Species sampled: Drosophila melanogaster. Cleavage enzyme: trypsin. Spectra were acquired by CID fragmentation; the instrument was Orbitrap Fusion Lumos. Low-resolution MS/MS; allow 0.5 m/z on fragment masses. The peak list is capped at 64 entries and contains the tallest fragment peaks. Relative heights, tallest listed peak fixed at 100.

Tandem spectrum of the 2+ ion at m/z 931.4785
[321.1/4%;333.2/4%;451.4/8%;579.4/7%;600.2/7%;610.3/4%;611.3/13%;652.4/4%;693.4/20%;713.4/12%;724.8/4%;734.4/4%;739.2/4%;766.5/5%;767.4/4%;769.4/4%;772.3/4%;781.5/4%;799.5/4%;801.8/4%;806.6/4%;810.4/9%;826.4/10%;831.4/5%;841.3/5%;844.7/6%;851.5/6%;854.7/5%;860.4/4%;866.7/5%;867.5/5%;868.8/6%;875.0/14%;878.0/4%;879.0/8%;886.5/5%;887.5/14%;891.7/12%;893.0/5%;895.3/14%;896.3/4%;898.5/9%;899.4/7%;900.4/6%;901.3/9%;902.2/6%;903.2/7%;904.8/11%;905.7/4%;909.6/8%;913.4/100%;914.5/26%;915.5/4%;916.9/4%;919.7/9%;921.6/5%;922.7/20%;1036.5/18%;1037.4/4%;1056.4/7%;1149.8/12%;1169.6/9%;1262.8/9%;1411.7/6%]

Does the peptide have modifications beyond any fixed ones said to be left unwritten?
Yes, record acetylation on the N-terminus and a TMTpro tag on K14.

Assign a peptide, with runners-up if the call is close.
(ac)-AEGNGELLDDINQK(tmtpro)
Match confidence: 0.99

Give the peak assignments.
mz,ion
451.4,y1
579.4,y2
600.2,b6
693.4,y3
713.4,b7
806.6,y4
810.4,y12(2+)
826.4,b8
875.0,y13(2+)
913.4,a9
921.6,y5
922.7,precursor-H2O(2+)
1036.5,y6
1037.4,y6 M+1
1056.4,b10
1149.8,y7
1169.6,b11
1262.8,y8
1411.7,b13

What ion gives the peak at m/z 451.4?
m/z 451.4 is identified as y1, representing the last residue (K), charge 1+.

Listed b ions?
b6, b7, b8, b10, b11 and b13.